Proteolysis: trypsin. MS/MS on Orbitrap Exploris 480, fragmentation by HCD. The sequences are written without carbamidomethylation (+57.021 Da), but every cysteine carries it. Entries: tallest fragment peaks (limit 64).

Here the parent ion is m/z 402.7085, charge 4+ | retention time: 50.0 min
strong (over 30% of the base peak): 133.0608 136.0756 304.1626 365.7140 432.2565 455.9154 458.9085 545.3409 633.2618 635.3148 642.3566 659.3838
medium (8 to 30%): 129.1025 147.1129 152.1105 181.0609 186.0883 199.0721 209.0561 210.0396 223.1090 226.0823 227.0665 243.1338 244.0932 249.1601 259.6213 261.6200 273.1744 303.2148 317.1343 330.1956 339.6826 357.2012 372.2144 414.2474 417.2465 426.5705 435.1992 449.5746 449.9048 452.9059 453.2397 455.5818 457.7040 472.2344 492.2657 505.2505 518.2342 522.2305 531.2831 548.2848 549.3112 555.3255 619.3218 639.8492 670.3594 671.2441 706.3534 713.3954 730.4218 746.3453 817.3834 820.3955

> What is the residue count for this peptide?
13 residues long.

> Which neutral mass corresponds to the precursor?
Take the m/z, subtract 1.00728, multiply what remains by 4, and you get 1606.805 Da.

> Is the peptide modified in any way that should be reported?
No, none to report.

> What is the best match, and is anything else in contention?
DQSYRDLANLERK 99%

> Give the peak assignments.
- 147.1129: y1 +K
- 303.2148: y2 +R
- 152.1105: y2^2
- 432.2565: y3 +E
- 545.3409: y4 +L
- 273.1744: y4^2
- 659.3838: y5 +N
- 330.1956: y5^2
- 730.4218: y6 +A
- 365.7140: y6^2
- 372.2144: y9^3 +RDL
- 426.5705: y10^3 +Y
- 455.5818: y11^3 +S
- 244.0932: b2 +DQ
- 129.1025: y1-18
- 414.2474: y3-18
- 642.3566: y5-17
- 713.3954: y6-17
- 357.2012: y6-17^2
- 549.3112: y9-17^2
- 226.0823: b2-18
- 227.0665: b2-17
- 633.2618: b5-17
- 317.1343: b5-17^2
- 186.0883: internal-AN
- 243.1338: internal-LE
- 435.1992: internal-YRD
- 522.2305: internal-SYRD
- 548.2848: internal-YRDL
- 136.0756: imm Y
- 455.9154: y11^3 13C

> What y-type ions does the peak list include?
y1, y2, y3, y4, y5, y6, y9, y10 and y11.

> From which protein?
Spectrin beta chain, non-erythrocytic 1 isoform X1 (LOC113507246, A0A7E5WZP3), residues 1459 to 1471.

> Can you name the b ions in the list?
b2.

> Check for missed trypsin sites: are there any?
2 missed, following R5 and R12.